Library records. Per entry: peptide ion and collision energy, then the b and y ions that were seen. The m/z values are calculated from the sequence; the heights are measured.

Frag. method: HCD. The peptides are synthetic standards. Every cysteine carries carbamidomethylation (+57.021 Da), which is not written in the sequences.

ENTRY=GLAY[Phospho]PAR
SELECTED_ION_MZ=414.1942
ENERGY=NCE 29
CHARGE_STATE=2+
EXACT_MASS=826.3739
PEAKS
171.113(21) "b2"|175.119(11) "y1"|242.150(7) "b3"|246.156(1) "y2"|329.141(18) "y5^2+"|343.209(51) "y3"|385.683(5) "y6^2+"|586.238(26) "y4"|657.276(100) "y5"

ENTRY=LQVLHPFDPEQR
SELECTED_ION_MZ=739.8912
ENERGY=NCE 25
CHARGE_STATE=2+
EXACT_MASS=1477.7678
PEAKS
175.119(4) "y1"|242.150(19) "b2"|303.178(15) "y2"|341.218(27) "b3"|444.714(2) "y7^2+"|454.302(10) "b4"|513.244(21) "y8^2+"|529.273(99) "y4"|569.786(6) "y9^2+"|591.361(57) "b5"|
619.320(11) "y10^2+"|644.300(3) "y5"|683.349(4) "y11^2+"|688.414(1) "b6"|791.368(3) "y6"|835.482(2) "b7"|888.421(100) "y7"|950.509(51) "b8"|1025.480(28) "y8"|1138.564(8) "y9"|
1176.605(7) "b10"|1237.632(6) "y10"|1304.663(2) "b11"

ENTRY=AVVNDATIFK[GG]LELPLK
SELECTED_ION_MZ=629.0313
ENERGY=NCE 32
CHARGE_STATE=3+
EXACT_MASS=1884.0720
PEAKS
147.113(17) "y1"|171.113(75) "b2"|260.197(8) "y2"|270.181(8) "b3"|357.250(87) "y3"|384.224(2) "b4"|470.334(35) "y4"|477.803(7) "y7^2+"|499.251(3) "b5"|551.337(21) "y8^2+"|
570.288(3) "b6"|599.376(31) "y5"|607.879(7) "y9^2+"|658.403(2) "y10^2+"|671.336(3) "b7"|693.921(4) "y11^2+"|712.460(57) "y6"|751.435(9) "y12^2+"|808.456(14) "y13^2+"|857.991(17) "y14^2+"|
954.598(45) "y7"|1101.667(100) "y8"|1214.751(34) "y9"|1315.798(25) "y10"|1386.836(8) "y11"|1501.862(6) "y12"

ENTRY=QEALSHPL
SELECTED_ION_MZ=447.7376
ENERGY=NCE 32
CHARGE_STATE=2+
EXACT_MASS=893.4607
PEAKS
132.102(11) "y1"|229.155(100) "y2"|258.108(5) "b2"|283.668(2) "y5^2+"|329.146(3) "b3"|366.214(7) "y3"|382.190(5) "b7^2+"|453.246(29) "y4"|566.330(14) "y5"|637.367(22) "y6"|
766.409(2) "y7"

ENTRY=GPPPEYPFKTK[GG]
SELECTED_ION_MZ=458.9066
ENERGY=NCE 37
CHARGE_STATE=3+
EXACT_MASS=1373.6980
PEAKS
155.081(100) "b2"|252.134(14) "b3"|261.156(31) "y1"|349.187(6) "b4"|362.203(51) "y2"|367.713(13) "y5^2+"|478.230(7) "b5"|490.298(39) "y3"|562.293(5) "y8^2+"|610.819(9) "y9^2+"|
637.367(23) "y4"|641.293(4) "b6"|734.420(73) "y5"|897.483(24) "y6"|1026.526(6) "y7"|1123.578(8) "y8"

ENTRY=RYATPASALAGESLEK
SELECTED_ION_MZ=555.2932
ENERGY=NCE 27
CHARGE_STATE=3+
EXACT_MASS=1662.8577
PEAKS
147.113(7) "y1"|276.155(5) "y2"|295.158(4) "b5^2+"|330.677(4) "b6^2+"|367.190(3) "y7^2+"|374.193(12) "b7^2+"|389.239(3) "y3"|409.711(19) "b8^2+"|423.732(6) "y8^2+"|466.253(17) "b9^2+"|
476.271(8) "y4"|492.257(16) "b4"|501.772(7) "b10^2+"|502.767(2) "y10^2+"|530.283(2) "b11^2+"|605.314(7) "y5"|660.346(18) "b6"|662.336(99) "y6"|733.373(100) "y7"|747.378(17) "b7"|
818.416(90) "b8"|846.457(26) "y8"|917.494(5) "y9"|931.500(7) "b9"|1004.526(6) "y10"

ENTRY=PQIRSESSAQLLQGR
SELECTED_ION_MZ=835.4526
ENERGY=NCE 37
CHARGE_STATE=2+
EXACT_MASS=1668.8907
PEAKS
175.119(71) "y1"|226.119(100) "b2"|232.140(12) "y2"|360.199(25) "y3"|473.283(14) "y4"|495.304(13) "b4"|542.773(64) "b10^2+"|586.367(9) "y5"|599.315(23) "b11^2+"|655.857(8) "b12^2+"|
711.378(11) "b6"|785.463(12) "y7"|956.480(32) "b9"|959.527(35) "y9"|1084.538(36) "b10"|1088.569(12) "y10"|1175.601(76) "y11"|1197.622(27) "b11"|1310.706(28) "b12"

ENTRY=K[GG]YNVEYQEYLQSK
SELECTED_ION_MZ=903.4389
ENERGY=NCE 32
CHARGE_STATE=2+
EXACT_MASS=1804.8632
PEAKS
147.113(14) "y1"|234.145(63) "y2"|362.203(56) "y3"|406.208(62) "b2"|475.287(70) "y4"|520.251(59) "b3"|619.320(36) "b4"|638.351(72) "y5"|748.362(27) "b5"|767.393(43) "y6"|
895.452(47) "y7"|911.426(17) "b6"|1039.484(18) "b7"|1058.515(73) "y8"|1168.527(18) "b8"|1187.558(100) "y9"|1286.626(46) "y10"|1331.590(13) "b9"|1400.669(89) "y11"|1444.674(7) "b10"|
1563.733(24) "y12"